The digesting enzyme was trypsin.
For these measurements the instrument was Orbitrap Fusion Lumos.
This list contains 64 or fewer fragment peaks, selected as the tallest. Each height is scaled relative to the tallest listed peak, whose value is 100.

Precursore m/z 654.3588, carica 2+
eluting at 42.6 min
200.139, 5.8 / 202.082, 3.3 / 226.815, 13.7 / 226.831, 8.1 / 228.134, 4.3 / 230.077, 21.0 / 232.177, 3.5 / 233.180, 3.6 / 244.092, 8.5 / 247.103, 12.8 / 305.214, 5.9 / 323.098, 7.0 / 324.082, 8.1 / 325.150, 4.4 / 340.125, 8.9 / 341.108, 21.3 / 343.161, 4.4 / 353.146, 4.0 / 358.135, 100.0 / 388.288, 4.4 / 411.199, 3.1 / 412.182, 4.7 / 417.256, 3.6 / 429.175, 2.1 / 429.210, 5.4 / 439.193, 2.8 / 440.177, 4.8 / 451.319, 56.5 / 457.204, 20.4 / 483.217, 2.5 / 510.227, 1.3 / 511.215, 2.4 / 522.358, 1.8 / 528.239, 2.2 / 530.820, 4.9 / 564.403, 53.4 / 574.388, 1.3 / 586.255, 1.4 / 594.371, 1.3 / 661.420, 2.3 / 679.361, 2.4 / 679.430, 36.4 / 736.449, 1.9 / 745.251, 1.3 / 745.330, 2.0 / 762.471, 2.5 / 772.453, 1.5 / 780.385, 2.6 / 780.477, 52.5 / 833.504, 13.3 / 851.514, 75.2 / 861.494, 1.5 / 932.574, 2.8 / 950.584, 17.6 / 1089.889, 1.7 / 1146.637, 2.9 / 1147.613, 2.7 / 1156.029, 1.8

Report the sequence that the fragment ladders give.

A neutral mass of 1306.703 Da follows from the precursor at m/z 654.3588 with charge 2+.

From the C-terminus, the y series, with water plus one proton (19.018) as its origin:
y1 451.319: +432.301 = K(+304.21)
y2 564.403: +113.084 = L/I
y3 679.430: +115.027 = D
y4 780.477: +101.047 = T
y5 851.514: +71.037 = A
y6 950.584: +99.070 = V
From the last y ion to the intact peptide (MH+): 357.13 = an unassigned stretch

In the b series, reading runs from the N-terminus and begins at a proton (1.007):
b2 230.077: +229.070 = a mass that would fit D + N
b3 358.135: +128.058 = Q
b4 457.204: +99.069 = V
b5 528.239: +71.035 = A

These singly charged ions give only part of the sequence: (229.070 Da)QVATDLK[TMTpro]. I and L are not distinguished.

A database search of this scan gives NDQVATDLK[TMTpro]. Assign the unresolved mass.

229.070: ND, 229.070 by calculation
The peptide's calculated mass is 1306.705 Da.

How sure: 0.99
Annotation:
451.319,y1 +K[TMTpro]
564.403,y2 +L
679.430,y3 +D
780.477,y4 +T
851.514,y5 +A
950.584,y6 +V
230.077,b2 +ND
358.135,b3 +Q
457.204,b4 +V
528.239,b5 +A
661.420,y3-H2O
762.471,y4-H2O
833.504,y5-H2O
417.256,y5-H2O^2+
932.574,y6-H2O
530.820,y7-H2O^2+
340.125,b3-H2O
341.108,b3-NH3
439.193,b4-H2O
440.177,b4-NH3
510.227,b5-H2O
511.215,b5-NH3
202.082,a2
429.210,a4
200.139,int QV-CO
228.134,int QV
244.092,int DQ
343.161,int DQV
305.214,cleaved tag